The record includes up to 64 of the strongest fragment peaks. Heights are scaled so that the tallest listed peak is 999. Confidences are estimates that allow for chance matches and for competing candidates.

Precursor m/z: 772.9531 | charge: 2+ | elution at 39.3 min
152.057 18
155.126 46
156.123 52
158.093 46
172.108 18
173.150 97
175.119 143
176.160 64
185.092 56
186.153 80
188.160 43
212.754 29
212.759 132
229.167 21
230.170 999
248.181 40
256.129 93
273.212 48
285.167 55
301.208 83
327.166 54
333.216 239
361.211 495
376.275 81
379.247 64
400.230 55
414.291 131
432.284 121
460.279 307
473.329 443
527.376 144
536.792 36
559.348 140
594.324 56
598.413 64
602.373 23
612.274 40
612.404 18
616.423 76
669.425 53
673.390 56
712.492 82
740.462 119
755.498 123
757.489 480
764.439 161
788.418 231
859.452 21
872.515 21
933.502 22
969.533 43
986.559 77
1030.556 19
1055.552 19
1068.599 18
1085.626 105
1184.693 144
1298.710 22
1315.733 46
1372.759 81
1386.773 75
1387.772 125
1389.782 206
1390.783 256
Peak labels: y1 = 376.28; y2 = 473.33; y5 = 757.49; y5++ = 379.25; y6 = 872.52; y7 = 986.56; y8 = 1085.63; y9 = 1184.69; b1 = 361.21; b2 = 460.28; b3 = 559.35; b4 = 673.39; b5 = 788.42; b6 = 859.45; b8++ = 536.79; y3-NH3 = 612.40; y4-NH3 = 669.43; y5-NH3 = 740.46; y7-NH3 = 969.53; y8-NH3 = 1068.60; b8-NH3 = 1055.55; a1 = 333.22; a2 = 432.28; precursor-NH3++ = 764.44; AGR internal = 285.17; whole tag = 230.17
Match: [+229.1629]-MVVNDAGRPK[+229.1629] - 0.99
Modifications: a TMT 6/10/11-plex tag on the N-terminus and a TMT 6/10/11-plex tag on K10 | Calculated monoisotopic mass: 1543.8910 Da | Error: +0.4 ppm | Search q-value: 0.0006 | Taxon: Mus musculus

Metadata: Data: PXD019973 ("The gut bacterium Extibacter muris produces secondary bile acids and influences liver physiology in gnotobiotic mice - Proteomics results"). Biological source: Mus musculus. Recorded for this sample: material: liver. For digestion, trypsin was used. Instrument used: Q Exactive HF.